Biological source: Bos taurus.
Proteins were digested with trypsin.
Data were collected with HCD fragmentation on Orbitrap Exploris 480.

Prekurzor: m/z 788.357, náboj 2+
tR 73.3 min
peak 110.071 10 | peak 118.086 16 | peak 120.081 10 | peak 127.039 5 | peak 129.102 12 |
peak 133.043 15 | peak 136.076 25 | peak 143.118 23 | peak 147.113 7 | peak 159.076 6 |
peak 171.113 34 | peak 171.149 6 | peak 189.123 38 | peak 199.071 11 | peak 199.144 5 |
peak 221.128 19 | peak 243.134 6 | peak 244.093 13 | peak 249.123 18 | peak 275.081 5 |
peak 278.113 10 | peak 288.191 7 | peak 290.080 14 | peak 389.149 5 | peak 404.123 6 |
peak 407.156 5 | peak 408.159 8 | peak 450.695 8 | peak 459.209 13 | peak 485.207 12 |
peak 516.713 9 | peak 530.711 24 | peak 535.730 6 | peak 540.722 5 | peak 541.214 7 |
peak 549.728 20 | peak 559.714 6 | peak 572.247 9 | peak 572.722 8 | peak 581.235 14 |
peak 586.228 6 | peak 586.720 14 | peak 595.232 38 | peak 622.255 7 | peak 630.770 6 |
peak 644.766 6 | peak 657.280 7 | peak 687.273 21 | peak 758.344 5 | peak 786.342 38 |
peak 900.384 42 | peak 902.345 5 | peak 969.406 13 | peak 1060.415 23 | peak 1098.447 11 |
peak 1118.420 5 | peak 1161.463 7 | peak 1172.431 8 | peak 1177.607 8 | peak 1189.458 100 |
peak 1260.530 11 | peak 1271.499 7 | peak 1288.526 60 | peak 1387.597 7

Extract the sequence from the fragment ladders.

Precursor (2+) at m/z 788.357: neutral mass 1574.699 Da.

Start at 19.018 (water plus a proton) and follow the y series from the C-terminus:
y1 118.086: +99.068 = V
y2 189.123: +71.037 = A
y3 288.191: +99.068 = V
Mass difference, last y ion to MH+: 1287.52 = a gap, not read here

Beginning at a proton (1.007), read the b ions from the N-terminus:
b2 159.076: +158.069 = a gap that may be A + S, or G + T (this step gives no order)
b 572.247: +413.171 = a gap, not read here
b 687.273: +115.026 = D
b 786.342: +99.069 = V
b 900.384: +114.042 = N
b 1060.415: +160.031 = C(+57.02)
b 1189.458: +129.043 = E
b 1288.526: +99.068 = V
b 1387.597: +99.071 = V
Last b -> MH+ - H2O (whole peptide): 170.10 = a gap that may be A + V, or G + L/I (this step gives no order)

The steps fix <158.069><413.171>DVNC[Carbamidomethyl]EVVAV, where a mass stands for residues that they leave open.

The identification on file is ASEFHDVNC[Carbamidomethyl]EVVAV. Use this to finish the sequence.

The gap of 158.069 is AS, calculated 158.069.
The gap of 413.171 is EFH, calculated 413.170.
Peptide mass: 1574.704 Da (calculated).

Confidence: 0.99
Peak labels: immonium H = 110.071 | y1 = 118.086 | immonium F = 120.081 | immonium C(cam) = 133.043 | b2 = 159.076 | y2-H2O = 171.113 | internal VV-CO = 171.149 | y2 = 189.123 | internal VV = 199.144 | internal NC[Carbamidomethyl] = 275.081 | y3 = 288.191 | internal C[Carbamidomethyl]E = 290.080 | internal C[Carbamidomethyl]EV = 389.149 | internal NC[Carbamidomethyl]E = 404.123 | b8++ = 450.695 | b9++ = 530.711 | b5 = 572.247 | b10-H2O++ = 586.228 | b10-NH3++ = 586.720 | b10++ = 595.232 | b11++ = 644.766 | b6 = 687.273 | a7 = 758.344 | b7 = 786.342 | b8 = 900.384 | b9 = 1060.415 | a10 = 1161.463 | b10-NH3 = 1172.431 | b10 = 1189.458 | a11 = 1260.530 | b11-NH3 = 1271.499 | b11 = 1288.526 | b12 = 1387.597